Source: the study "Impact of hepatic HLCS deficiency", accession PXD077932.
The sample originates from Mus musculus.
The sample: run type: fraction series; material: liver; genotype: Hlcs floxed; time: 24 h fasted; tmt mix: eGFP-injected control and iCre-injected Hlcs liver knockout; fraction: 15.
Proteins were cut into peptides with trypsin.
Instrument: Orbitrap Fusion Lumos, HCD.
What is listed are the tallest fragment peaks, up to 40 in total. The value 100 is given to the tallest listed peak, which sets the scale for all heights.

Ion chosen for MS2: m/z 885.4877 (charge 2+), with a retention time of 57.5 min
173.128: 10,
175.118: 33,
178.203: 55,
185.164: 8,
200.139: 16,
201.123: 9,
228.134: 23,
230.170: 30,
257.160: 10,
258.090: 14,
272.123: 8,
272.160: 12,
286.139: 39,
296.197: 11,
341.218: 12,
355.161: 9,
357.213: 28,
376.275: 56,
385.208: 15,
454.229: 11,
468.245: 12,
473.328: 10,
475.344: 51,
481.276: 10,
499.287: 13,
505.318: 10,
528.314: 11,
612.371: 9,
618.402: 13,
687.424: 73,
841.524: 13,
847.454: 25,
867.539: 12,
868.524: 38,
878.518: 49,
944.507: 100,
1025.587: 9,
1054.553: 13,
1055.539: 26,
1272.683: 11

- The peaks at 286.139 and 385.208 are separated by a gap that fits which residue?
  The residue matching the gap of 99.069 is valine (V), residue mass 99.068.

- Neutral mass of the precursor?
  Neutral mass = 2 × (m/z − 1.00728) = 1768.961 Da.

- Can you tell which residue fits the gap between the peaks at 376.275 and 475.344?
  A residue mass of 99.068, that of valine (V), matches the observed gap of 99.069.

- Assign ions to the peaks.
  173.13 (int IS-CO), 201.12 (int IS), 230.17 (cleaved tag), 258.09 (int PC[+57.0215]), 272.12 (int GDV), 286.14 (b3+), 357.21 (a4+), 376.28 (y1+), 385.21 (b4+), 475.34 (y2+), 687.42 (y4+), 847.45 (y5+), 944.51 (y6+), 1054.55 (y7-H2O+), 1055.54 (y7-NH3+), 1272.68 (y9+)

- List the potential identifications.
  LGDVISIQPC[+57.0215]PDVK[+229.1629]
Certainty: 0.99

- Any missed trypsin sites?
  The peptide contains none.